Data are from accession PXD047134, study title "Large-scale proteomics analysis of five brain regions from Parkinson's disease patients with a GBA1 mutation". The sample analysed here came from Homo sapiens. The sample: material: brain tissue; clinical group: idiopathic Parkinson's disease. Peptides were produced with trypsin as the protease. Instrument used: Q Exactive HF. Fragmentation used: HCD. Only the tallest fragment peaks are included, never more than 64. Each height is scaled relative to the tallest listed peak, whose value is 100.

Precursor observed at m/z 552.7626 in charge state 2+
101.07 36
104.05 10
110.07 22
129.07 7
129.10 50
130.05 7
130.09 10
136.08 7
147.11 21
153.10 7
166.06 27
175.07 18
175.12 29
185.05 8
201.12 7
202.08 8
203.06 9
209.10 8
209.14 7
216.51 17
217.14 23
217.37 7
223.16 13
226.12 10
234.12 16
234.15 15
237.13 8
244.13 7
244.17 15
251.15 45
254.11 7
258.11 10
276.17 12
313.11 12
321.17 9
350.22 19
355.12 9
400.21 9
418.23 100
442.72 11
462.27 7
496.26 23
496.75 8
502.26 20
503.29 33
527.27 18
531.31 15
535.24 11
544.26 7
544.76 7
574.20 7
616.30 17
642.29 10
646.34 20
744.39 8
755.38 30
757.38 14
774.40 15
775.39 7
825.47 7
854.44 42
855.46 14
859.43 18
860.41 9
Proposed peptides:
1) DSQQDIPSSK	very strong
Elemental formula: C44H73N13O20 | Theoretical neutral mass: 1103.5095 Da | Explained intensity: 38% | Bond coverage: 8 of 9 | Order taken from the database: D1-S2
Fragment matches:
101.07	imm(Q)
129.10	y_1-H2O+
130.09	y_1-NH3+
147.11	y_1+
175.07	a_2+
185.05	b_2-H2O+
203.06	b_2+
234.15	y_2+
313.11	b_3-H2O+
321.17	y_3+
400.21	y_4-H2O+
418.23	y_4+
442.72	y_8-H2O++
531.31	y_5+
544.26	precursor-NH3++
544.76	precursor-NH3++ isotope
574.20	b_5+
646.34	y_6+
757.38	y_7-NH3+
774.40	y_7+
Probable second peptide in the scan: IHVIDHSGAR, charge 2, m/z 552.80; its peaks: y_1+ 175.12, b_2+ 251.15, b_3+ 350.22, y_5+ 527.27, y_7+ 755.38, y_8+ 854.44